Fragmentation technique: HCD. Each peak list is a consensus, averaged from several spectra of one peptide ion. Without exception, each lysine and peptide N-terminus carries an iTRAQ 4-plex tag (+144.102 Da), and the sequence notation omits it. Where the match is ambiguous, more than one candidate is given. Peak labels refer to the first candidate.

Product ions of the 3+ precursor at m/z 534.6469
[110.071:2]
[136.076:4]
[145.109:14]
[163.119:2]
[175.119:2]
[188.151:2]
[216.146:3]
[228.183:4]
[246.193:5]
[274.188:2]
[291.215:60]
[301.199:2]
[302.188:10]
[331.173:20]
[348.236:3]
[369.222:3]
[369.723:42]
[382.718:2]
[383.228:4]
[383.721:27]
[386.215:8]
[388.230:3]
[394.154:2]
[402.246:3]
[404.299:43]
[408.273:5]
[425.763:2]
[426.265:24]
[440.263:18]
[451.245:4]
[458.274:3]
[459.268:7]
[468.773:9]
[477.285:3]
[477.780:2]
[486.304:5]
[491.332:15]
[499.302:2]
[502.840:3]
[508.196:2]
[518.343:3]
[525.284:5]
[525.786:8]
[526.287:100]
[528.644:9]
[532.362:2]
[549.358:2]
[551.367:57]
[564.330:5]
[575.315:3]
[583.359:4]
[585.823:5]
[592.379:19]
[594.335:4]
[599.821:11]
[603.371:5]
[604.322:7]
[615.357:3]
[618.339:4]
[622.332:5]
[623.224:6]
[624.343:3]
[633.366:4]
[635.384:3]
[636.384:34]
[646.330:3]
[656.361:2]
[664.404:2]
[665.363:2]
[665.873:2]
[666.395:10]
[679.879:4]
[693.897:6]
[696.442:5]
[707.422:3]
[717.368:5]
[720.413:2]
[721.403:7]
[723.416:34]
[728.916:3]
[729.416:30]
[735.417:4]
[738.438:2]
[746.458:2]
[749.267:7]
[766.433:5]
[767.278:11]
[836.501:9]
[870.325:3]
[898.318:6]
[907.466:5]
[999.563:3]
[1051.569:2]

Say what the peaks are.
{"136.076": "imm(Y)", "145.109": "intact tag", "188.151": "a(1)", "216.146": "b(1)", "274.188": "y(1)-NH3", "291.215": "y(1)", "302.188": "b(3) 2+", "331.173": "b(2)", "383.721": "b(4) 2+", "388.230": "int(DK)", "404.299": "y(2)", "440.263": "b(5) 2+", "468.773": "b(6) 2+", "526.287": "b(7) 2+", "528.644": "prec-H2O 3+", "549.358": "int(KYL)", "551.367": "y(3)", "599.821": "b(8) 2+", "603.371": "b(3)", "636.384": "y(8) 2+", "656.361": "b(9) 2+", "666.395": "y(4)", "693.897": "y(9) 2+", "723.416": "y(5)", "738.438": "a(4)", "766.433": "b(4)", "836.501": "y(6)", "999.563": "y(7)", "1051.569": "b(7)"}

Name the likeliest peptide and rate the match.
ADKYLGDFLK (99%)

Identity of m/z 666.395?
Peak at m/z 666.395, assigned y(4): the last 4 residues (DFLK), charge 1+.

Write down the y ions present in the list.
y1, y2, y3, y4, y5, y6, y7, y8 and y9.

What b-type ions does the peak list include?
b1, b2, b3, b4, b5, b6, b7, b8 and b9.